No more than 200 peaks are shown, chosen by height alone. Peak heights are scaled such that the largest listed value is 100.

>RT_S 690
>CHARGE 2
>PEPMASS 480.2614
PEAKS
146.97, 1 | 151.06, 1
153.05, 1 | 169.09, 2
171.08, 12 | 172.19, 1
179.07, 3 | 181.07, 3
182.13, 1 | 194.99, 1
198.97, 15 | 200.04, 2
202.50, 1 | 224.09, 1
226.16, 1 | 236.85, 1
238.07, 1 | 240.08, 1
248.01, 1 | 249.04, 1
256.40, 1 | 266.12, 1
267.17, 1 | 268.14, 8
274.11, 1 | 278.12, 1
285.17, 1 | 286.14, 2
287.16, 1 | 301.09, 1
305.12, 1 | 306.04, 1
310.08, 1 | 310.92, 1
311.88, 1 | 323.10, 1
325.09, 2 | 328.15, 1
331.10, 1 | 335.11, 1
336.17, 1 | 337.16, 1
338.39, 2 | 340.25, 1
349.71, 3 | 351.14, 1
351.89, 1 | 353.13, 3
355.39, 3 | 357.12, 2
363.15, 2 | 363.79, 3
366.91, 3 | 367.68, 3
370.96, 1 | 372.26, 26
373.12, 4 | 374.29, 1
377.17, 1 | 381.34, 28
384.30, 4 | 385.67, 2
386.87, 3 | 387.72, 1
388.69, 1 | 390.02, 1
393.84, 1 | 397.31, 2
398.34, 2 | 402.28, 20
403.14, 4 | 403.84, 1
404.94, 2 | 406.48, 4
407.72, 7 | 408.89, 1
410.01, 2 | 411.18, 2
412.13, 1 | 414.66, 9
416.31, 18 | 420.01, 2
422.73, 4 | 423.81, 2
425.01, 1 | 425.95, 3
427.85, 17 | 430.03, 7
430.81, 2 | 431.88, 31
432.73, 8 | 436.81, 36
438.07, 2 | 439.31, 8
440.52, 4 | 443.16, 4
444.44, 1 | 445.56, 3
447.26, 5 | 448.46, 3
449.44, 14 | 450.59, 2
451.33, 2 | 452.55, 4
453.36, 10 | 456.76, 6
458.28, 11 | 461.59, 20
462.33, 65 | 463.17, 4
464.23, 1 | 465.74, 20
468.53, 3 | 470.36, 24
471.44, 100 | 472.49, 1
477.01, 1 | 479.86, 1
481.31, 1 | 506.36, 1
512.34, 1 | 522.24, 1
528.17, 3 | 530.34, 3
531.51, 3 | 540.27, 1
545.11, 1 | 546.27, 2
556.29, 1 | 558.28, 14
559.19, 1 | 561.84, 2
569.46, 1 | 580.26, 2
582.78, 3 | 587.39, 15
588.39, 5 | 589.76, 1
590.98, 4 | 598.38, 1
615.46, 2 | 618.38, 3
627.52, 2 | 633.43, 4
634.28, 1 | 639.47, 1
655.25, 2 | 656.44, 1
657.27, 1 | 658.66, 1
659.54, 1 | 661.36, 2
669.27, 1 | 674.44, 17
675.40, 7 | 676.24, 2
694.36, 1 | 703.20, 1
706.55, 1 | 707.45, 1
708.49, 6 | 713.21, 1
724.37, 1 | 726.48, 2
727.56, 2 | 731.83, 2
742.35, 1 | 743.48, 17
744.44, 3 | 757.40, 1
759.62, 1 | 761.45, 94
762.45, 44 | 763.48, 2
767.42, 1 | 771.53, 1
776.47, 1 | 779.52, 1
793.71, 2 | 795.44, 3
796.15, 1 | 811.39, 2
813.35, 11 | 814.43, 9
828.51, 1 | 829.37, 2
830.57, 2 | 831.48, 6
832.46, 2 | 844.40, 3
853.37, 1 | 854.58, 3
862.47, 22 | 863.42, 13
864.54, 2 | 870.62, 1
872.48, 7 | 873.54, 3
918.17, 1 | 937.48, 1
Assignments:
471.44 precursor-H2O++
761.45 y8+
762.45 y8+ isotope
431.88 y9++
381.34 y8++
862.47 y9+
402.28 y4+
743.48 y8-H2O+
674.44 y7+
587.39 y6+
558.28 b6+
863.42 y9+ isotope
171.08 a2+
813.35 b9+
268.14 b3-H2O+
675.40 y7+ isotope
588.39 y6+ isotope
403.14 y4+ isotope
181.07 b2-H2O+
795.44 b9-H2O+
286.14 b3+
559.19 b6+ isotope
Best candidate: PTSSGKPSAK
Match probability: 0.99
Modified residues: none
Calculated mass: 958.5084 Da
Mass error: -0.1 ppm
Intensity explained: 44%
Bond coverage: 6 of 9
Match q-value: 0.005
Organism: Homo sapiens
Precursor neutral mass: 958.508 Da
Cleavage: one end was not made by the enzyme

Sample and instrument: Source organism: Homo sapiens. Experimental condition: strain: HEK293 (protein source); material: recombinant deubiquitinated TOP2B protein, gel band; treatment: none (ERK storage buffer); method: nano C18 LC-MS/MS, LTQ-Orbitrap Velos Pro, CID top-10. Proteins were proteolysed with trypsin. The data were collected using CID fragmentation. MS2 resolution: low (0.5 m/z tolerance).